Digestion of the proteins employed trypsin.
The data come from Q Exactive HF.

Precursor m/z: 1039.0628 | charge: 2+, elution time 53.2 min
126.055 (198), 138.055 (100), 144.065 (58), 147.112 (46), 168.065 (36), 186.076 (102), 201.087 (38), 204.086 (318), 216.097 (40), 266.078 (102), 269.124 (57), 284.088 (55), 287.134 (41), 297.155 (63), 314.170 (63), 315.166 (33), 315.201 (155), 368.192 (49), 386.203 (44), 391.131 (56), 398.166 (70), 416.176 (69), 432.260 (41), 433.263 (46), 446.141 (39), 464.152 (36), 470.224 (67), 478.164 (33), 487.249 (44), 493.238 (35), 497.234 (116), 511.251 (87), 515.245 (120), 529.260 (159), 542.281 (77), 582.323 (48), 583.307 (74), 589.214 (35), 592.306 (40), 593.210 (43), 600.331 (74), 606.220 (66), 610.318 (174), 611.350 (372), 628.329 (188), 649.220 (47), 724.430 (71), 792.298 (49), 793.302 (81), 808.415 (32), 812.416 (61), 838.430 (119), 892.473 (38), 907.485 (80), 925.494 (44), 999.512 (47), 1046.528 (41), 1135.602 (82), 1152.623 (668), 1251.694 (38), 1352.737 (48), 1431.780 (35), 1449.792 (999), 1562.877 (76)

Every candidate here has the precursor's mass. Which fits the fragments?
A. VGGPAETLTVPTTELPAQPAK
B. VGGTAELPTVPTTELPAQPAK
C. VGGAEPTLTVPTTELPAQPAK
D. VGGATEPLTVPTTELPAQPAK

Final answer: B, VGGTAELPTVPTTELPAQPAK. Count the b and y ions that match: 9 for A, 14 for B, 9 for C and 11 for D.

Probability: 0.99
What each peak is:
* 147.112 = y1
* 201.087 = int. AE
* 216.097 = int. GGT
* 287.134 = int. GGTA
* 297.155 = b4-H2O
* 314.170 = int. AEL
* 315.166 = b4
* 315.201 = y3
* 368.192 = b5-H2O
* 386.203 = b5
* 487.249 = a6
* 497.234 = b6-H2O
* 515.245 = b6
* 542.281 = int. PTTEL
* 600.331 = a7
* 610.318 = b7-H2O
* 611.350 = y6
* 628.329 = b7
* 724.430 = y7
* 808.415 = b9-H2O
* 907.485 = b10-H2O
* 925.494 = b10
* 1135.602 = y11-NH3
* 1152.623 = y11
* 1251.694 = y12
* 1352.737 = y13
* 1431.780 = y14-H2O
* 1449.792 = y14
* 1562.877 = y15